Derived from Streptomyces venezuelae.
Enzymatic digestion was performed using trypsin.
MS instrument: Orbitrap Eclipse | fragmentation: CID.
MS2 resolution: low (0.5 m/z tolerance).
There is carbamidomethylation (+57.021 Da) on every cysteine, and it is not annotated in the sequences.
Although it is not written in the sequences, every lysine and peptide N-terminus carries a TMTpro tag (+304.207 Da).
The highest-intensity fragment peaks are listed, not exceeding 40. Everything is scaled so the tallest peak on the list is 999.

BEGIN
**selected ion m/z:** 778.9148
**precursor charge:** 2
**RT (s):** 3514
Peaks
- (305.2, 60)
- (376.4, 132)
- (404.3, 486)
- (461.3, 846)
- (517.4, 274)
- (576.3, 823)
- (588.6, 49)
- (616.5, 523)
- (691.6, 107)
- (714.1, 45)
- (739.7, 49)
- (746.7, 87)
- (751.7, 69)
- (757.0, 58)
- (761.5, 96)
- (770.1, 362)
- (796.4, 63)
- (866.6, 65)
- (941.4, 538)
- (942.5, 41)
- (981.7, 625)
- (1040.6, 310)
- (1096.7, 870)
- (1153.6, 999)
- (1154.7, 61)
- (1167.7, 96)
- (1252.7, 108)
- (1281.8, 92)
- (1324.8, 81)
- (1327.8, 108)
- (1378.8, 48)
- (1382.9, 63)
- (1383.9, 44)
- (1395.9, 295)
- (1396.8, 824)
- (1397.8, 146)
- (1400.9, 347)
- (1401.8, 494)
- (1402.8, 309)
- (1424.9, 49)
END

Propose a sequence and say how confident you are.
VLVYSDDANTR
Certainty: confident

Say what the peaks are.
1153.6  y(10)
1096.7  b(7)
461.3  y(4)
576.3  y(5)
981.7  b(6)
941.4  y(8)
616.5  b(3)
404.3  b(1)
770.1  prec-H2O++
1040.6  y(9)
517.4  b(2)
376.4  a(1)
761.5  b(4)-H2O
1167.7  b(8)
1281.8  b(9)
751.7  a(4)
866.6  b(5)
1382.9  b(10)
1154.7  y(10) M+1
588.6  a(3)
1383.9  b(10) M+1
942.5  y(8) M+1

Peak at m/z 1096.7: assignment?
m/z 1096.7 corresponds to b(7), i.e. the first 7 residues (VLVYSDD), charge 1+.

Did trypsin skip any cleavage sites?
None were missed.